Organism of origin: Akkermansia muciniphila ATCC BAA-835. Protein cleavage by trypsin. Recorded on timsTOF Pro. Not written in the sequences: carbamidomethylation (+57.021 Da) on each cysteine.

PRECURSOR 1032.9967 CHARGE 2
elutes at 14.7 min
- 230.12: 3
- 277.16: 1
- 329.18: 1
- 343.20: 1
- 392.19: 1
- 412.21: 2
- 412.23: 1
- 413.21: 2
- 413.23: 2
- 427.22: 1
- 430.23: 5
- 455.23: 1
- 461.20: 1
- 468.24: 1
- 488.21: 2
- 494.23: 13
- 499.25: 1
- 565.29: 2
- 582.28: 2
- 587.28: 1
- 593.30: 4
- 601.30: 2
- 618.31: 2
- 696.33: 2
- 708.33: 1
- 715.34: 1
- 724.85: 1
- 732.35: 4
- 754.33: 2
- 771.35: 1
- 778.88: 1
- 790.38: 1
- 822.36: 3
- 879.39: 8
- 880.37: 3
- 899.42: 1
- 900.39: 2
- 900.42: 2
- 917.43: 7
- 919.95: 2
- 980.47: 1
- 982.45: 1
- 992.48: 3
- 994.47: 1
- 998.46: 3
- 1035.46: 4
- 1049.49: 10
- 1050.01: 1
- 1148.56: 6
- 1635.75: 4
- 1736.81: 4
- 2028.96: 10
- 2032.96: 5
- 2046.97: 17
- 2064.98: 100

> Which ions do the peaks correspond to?
  230.12 b3+
  329.18 b4+
  412.23 b5-H2O+
  430.23 b5+
  494.23 y4+
  499.25 b6-H2O+
  593.30 y5+
  618.31 b7+
  715.34 b8-NH3+
  732.35 b8+
  771.35 b9-H2O+
  822.36 y7+
  879.39 y8+
  899.42 b10-H2O+
  900.42 b10-NH3+
  917.43 b10+
  992.48 y9+
  1049.49 y10+
  1148.56 y11+
  1635.75 y16+
  1736.81 y17+
  2064.98 p+

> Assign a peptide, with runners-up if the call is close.
#1 GATVTSTNGQVGIGDNVSMEK 99%

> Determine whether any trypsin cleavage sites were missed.
The peptide contains none.

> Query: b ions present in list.
b3, b4, b5, b7, b8 and b10.

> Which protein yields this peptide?
Outer membrane autotransporter barrel domain protein (Amuc_0687, B2UPY9), residues 146 to 166.

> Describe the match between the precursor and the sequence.
Calculated m/z 1032.9970 implies an error of -0.2 ppm.